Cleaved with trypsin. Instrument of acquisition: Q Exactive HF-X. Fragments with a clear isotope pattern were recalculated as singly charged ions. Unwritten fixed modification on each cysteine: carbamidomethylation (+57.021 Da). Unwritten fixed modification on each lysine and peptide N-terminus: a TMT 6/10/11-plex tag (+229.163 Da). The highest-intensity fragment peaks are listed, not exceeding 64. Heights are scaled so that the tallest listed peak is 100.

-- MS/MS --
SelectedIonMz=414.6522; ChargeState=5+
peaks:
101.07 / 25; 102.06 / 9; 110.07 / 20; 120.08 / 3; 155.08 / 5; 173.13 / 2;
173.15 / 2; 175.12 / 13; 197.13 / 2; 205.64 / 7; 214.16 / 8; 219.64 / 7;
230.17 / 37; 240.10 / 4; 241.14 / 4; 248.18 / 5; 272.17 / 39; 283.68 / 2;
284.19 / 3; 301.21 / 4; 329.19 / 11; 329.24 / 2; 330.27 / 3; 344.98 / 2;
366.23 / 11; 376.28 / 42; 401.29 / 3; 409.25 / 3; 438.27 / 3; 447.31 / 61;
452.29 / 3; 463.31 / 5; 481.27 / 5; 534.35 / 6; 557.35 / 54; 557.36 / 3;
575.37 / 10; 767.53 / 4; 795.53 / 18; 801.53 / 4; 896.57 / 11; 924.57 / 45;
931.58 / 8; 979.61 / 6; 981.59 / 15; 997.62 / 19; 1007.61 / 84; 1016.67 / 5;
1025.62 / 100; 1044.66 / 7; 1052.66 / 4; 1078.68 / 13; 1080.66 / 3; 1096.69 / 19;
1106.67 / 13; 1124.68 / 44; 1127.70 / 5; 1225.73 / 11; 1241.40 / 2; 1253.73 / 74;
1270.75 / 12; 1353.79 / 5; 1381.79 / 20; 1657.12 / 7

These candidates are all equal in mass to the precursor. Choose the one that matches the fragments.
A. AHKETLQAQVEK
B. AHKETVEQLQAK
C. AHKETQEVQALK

Answer B: AHKETVEQLQAK.

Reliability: secure, 99%
Fragment assignments: y1 (376.28) | y2 (447.31) | y3 (575.37) | b1 (301.21) | b2 (438.27) | b2(2+) (219.64) | b3 (795.53) | b4 (924.57) | b5 (1025.62) | b6 (1124.68) | b7 (1253.73) | b8 (1381.79) | y3-18 (557.36) | b5-18 (1007.61) | b6-18 (1106.67) | a3 (767.53) | a4 (896.57) | a5 (997.62) | a6 (1096.69) | a7 (1225.73) | a8 (1353.79) | immonium Q (101.07) | immonium E (102.06) | immonium H (110.07) | whole tag (230.17)